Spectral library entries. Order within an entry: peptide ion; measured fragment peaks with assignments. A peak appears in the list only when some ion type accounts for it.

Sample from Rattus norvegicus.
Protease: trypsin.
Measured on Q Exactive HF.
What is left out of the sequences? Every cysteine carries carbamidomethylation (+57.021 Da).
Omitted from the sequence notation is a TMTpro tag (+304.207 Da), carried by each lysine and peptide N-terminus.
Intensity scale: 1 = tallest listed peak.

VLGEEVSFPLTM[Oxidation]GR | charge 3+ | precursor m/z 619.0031
120.081;0.70 [immonium F] 175.119;0.05 [y1] 183.149;0.09 [int PL-CO] 187.071;0.07 [int GE] 211.144;0.05 [int PL] 305.215;0.06 [whole tag] 376.288;0.08 [a1] 404.283;0.35 [b1] 416.225;0.09 [y4-CH4SO] 480.223;0.14 [y4]
517.367;0.30 [b2] 529.309;0.09 [y5-CH4SO] 574.388;0.28 [b3] 593.307;0.11 [y5] 626.362;1.00 [y6-CH4SO] 672.350;0.05 [y6-H2O] 675.436;0.08 [a4] 690.360;0.85 [y6] 703.431;0.75 [b4] 773.430;0.18 [y7-CH4SO]
804.479;0.13 [a5] 832.473;0.95 [b5] 837.428;0.12 [y7] 860.462;0.43 [y8-CH4SO] 924.460;0.18 [y8] 931.541;0.10 [b6] 959.531;0.05 [y9-CH4SO] 1000.563;0.36 [b7-H2O] 1018.574;0.14 [b7]
Probability: 99%

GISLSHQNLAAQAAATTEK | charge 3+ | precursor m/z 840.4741
110.071;0.19 [immonium H] 451.320;0.22 [y1] 562.351;0.08 [b3] 580.363;0.14 [y2] 675.437;0.12 [b4] 681.411;0.22 [y3] 744.458;0.08 [b5-H2O] 762.469;0.29 [b5] 782.458;0.33 [y4] 853.495;0.32 [y5]
871.532;0.10 [a6] 881.517;0.10 [b6-H2O] 899.527;0.25 [b6] 924.533;0.33 [y6] 995.570;0.27 [y7] 999.592;0.08 [a7] 1027.586;0.47 [b7] 1106.603;0.07 [y8-NH3] 1113.635;0.15 [a8] 1123.629;0.14 [y8]
1124.606;0.07 [b8-NH3] 1141.629;1.00 [b8] 1194.667;0.17 [y9] 1226.718;0.25 [a9] 1237.691;0.06 [b9-NH3] 1254.713;0.74 [b9] 1265.703;0.13 [y10] 1308.725;0.12 [b10-NH3] 1325.750;0.70 [b10] 1379.762;0.07 [b11-NH3]
1396.788;0.41 [b11] 1507.822;0.07 [b12-NH3] 1524.846;0.32 [b12] 1595.883;0.29 [b13] 1666.922;0.11 [b14]
Probability: 99%

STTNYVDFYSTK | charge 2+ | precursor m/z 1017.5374
305.215;0.10 [whole tag] 392.247;0.12 [b1] 451.320;0.19 [y1] 493.294;0.07 [b2] 552.368;0.15 [y2] 594.342;0.08 [b3] 639.400;0.28 [y3] 708.385;0.22 [b4] 802.463;0.20 [y4] 843.453;0.12 [a5]
871.448;0.32 [b5] 942.521;0.04 [a6] 949.532;0.30 [y5] 970.517;0.23 [b6] 1064.559;0.24 [y6] 1085.544;0.49 [b7] 1163.627;0.13 [y7] 1204.618;0.06 [a8] 1232.613;0.22 [b8] 1326.692;0.07 [y8]
1367.682;0.04 [a9] 1395.676;0.16 [b9] 1440.736;0.05 [y9] 1464.694;0.04 [b10-H2O] 1482.708;0.07 [b10] 1541.780;0.03 [y10] 2034.068;1.00 [precursor]
Probability: 99%

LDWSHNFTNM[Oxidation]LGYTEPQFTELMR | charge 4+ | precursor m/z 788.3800
110.071;0.07 [immonium H] 136.076;0.25 [immonium Y] 175.119;0.06 [y1] 226.119;0.11 [int PQ] 419.244;0.06 [y3] 533.326;0.11 [b2] 548.286;0.04 [y4] 649.334;0.13 [y5] 719.406;0.04 [b3] 796.402;0.32 [y6]
806.437;0.10 [b4] 907.435;0.06 [y7-NH3] 924.461;0.14 [y7] 943.496;0.11 [b5] 1004.488;0.07 [y8-NH3] 1021.514;1.00 [y8] 1057.539;0.24 [b6] 1150.556;0.09 [y9] 1176.613;0.06 [a7] 1204.608;0.20 [b7]
1251.604;0.11 [y10] 1287.645;0.18 [b8-H2O] 1305.656;0.13 [b8] 1391.703;0.06 [a9] 1401.685;0.23 [b9-H2O] 1419.698;0.57 [b9] 1471.689;0.05 [y12] 1502.735;0.17 [b10-CH4SO] 1548.717;0.12 [b10-H2O] 1566.733;0.61 [b10]
1651.821;0.06 [a11] 1672.840;0.10 [b12-CH4SO] 1679.817;0.11 [b11] 1718.815;0.06 [b12-H2O] 1736.838;0.23 [b12] 1982.939;0.05 [b14-H2O]
Probability: 99%

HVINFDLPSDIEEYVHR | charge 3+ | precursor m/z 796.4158
110.071;0.35 [immonium H] 120.081;0.43 [immonium F] 136.076;0.18 [immonium Y] 175.119;0.26 [y1] 305.215;0.17 [whole tag] 442.273;0.43 [b1] 541.342;0.51 [b2] 654.427;0.30 [b3] 768.469;0.40 [b4] 832.395;0.19 [y6]
1030.565;0.86 [b6] 1147.538;0.28 [y9] 1244.590;1.00 [y10]
Probability: 99%